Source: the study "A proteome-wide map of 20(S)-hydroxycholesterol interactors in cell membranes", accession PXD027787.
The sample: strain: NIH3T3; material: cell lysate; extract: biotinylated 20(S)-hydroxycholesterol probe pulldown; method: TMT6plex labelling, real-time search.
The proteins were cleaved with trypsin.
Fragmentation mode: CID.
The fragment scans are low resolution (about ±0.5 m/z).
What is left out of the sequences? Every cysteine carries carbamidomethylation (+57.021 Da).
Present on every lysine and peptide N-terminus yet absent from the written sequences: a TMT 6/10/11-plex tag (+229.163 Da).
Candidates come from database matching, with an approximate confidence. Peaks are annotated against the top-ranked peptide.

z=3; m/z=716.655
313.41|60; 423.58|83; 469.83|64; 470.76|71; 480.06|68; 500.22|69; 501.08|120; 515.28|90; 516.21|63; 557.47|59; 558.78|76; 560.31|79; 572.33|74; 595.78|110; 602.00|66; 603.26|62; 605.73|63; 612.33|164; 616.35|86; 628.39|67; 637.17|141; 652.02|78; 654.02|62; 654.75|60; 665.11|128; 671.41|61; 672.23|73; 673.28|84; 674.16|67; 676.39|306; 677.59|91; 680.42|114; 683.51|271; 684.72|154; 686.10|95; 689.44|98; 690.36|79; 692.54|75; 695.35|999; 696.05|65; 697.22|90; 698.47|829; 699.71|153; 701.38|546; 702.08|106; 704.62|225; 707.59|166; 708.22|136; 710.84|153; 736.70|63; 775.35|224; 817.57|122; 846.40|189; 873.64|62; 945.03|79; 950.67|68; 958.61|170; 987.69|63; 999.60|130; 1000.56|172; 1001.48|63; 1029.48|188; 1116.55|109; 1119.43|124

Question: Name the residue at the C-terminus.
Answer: R = arginine.

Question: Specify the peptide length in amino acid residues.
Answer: Length: 18 residues.

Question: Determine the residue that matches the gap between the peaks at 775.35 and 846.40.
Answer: Gap: 71.05 | Match: alanine (A) | Residue mass: 71.04

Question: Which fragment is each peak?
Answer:
701.38  b5
775.35  y6
846.40  y7
1029.48  b8
710.84  p-H2O+++
1119.43  y10
817.57  y15++
595.78  y11++
1116.55  b9
515.28  b3
560.31  y10++
652.02  b11++
558.78  b9++
572.33  b4

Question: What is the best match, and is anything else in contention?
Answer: LGDGEPCASGEAVCM(+15.99)HGR (almost certain)